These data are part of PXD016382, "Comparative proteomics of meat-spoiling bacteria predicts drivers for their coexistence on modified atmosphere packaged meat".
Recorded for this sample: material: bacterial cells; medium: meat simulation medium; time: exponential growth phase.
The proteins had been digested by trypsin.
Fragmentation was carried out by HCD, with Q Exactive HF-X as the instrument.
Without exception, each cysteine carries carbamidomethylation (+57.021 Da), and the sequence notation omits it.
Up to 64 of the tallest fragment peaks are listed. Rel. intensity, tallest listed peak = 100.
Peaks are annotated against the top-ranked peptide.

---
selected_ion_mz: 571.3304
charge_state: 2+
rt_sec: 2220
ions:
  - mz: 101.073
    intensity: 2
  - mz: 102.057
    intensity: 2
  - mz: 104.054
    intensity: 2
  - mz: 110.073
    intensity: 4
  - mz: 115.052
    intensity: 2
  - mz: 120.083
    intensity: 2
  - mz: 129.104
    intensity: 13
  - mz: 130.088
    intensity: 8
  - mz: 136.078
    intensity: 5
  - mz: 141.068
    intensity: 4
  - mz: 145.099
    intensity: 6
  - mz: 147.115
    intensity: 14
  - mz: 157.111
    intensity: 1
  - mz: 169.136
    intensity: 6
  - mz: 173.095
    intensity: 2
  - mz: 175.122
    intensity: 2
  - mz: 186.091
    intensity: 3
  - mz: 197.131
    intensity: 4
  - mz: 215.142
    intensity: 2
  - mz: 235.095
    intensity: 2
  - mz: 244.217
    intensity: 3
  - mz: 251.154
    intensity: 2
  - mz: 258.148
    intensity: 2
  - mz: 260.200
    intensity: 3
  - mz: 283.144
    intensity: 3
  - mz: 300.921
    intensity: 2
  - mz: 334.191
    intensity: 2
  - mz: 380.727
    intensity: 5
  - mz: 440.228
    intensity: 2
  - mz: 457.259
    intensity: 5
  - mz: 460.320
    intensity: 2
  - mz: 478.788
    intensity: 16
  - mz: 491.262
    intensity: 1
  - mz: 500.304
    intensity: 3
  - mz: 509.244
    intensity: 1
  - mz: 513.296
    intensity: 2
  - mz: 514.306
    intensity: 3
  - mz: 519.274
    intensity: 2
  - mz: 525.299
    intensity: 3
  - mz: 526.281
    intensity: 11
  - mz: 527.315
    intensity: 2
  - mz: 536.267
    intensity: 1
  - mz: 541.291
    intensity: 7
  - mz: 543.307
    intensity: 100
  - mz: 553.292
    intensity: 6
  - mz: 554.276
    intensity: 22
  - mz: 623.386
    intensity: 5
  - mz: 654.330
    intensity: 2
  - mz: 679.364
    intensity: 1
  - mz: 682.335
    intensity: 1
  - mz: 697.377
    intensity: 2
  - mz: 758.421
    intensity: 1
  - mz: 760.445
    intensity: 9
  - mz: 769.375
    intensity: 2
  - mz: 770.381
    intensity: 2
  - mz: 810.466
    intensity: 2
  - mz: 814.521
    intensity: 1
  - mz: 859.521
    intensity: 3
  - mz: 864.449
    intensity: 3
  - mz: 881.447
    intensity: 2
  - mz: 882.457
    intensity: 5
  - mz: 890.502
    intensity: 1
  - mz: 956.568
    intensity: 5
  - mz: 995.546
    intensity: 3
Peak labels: {"y8++": 478.788, "y1": 147.115, "y1-H2O": 129.104, "y6": 760.445, "y1-NH3": 130.088, "y6++": 380.727, "y8": 956.568, "b9": 882.457, "imm(Y)": 136.078, "y5": 623.386, "imm(H)": 110.073, "y2": 260.200, "y9++": 514.306, "b9-H2O": 864.449, "b3": 186.091, "y7": 859.521, "b10": 995.546, "b4": 283.144, "y4": 460.320, "int. PVHYSL": 697.377, "b6": 519.274, "b8": 769.375, "int. PVH": 334.191, "b2": 115.052, "b7": 682.335}
What it could be:
* GGAPVHYSLIK | 99%
Calculated monoisotopic mass: 1140.6291 Da | Error: +15.0 ppm | Bond coverage: 9 of 10 | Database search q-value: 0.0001 | Protein match: Methionyl-tRNA formyltransferase (fmt, A0AAW8R7H3) | Order not shown by the fragments: none